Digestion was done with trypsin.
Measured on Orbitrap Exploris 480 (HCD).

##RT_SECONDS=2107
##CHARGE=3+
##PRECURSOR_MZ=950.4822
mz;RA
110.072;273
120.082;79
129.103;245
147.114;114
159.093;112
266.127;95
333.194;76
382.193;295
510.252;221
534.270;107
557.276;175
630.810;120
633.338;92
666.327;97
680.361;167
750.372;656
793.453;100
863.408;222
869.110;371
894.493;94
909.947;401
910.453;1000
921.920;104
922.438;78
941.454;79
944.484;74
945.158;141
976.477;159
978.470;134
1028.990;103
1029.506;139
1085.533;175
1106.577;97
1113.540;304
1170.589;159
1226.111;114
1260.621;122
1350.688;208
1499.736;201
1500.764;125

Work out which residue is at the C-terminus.
Lysine, written K.

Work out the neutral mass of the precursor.
Result 2848.425 Da; calc: (m/z − 1.00728) × 3.

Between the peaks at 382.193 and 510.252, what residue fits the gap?
The spacing comes out at 128.059. That corresponds to glutamine (Q), residue mass 128.059.

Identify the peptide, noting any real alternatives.
  MLHQGLLTINNDPAAFHIDDVNSWK - 99%

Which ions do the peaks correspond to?
y1 = 147.114, y2 = 333.194, y4 = 534.270, y5 = 633.338, y8 = 976.477, y9 = 1113.540, y9++ = 557.276, y10++ = 630.810, y11++ = 666.327, y13 = 1499.736, y13++ = 750.372, y16++ = 921.920, y17++ = 978.470, y18++ = 1028.990, y19++ = 1085.533, y21++ = 1170.589, b3 = 382.193, b4 = 510.252, b6 = 680.361, b8 = 894.493, b12 = 1350.688, y1-H2O = 129.103, y22-NH3++ = 1226.111, b14-H2O = 1500.764, p-H2O+++ = 944.484, internal HQ = 266.127, immonium H = 110.072, immonium F = 120.082, immonium W = 159.093